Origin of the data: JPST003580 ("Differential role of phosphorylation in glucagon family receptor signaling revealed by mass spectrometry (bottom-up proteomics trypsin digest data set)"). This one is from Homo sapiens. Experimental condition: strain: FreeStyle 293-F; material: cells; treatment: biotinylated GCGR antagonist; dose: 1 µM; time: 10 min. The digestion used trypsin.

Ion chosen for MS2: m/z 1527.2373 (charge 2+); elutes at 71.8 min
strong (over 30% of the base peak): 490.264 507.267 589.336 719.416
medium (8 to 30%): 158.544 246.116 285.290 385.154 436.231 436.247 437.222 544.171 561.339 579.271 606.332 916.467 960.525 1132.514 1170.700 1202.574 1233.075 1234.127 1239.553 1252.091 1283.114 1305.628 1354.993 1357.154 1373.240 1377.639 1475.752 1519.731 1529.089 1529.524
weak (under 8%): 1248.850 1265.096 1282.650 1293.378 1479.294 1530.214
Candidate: (+57.02)-ITAFVPNDGC(+57.02)LNFIEENDEVLVAGFGR - uncertain
Neutral mass: 3052.460 Da
What each peak is: 507.267: y5; 490.264: b4; 589.336: b5; 719.416: y7; 1233.075: y22^2; 436.231: y4; 606.332: y6; 1305.628: y12; 561.339: a5; 1132.514: b10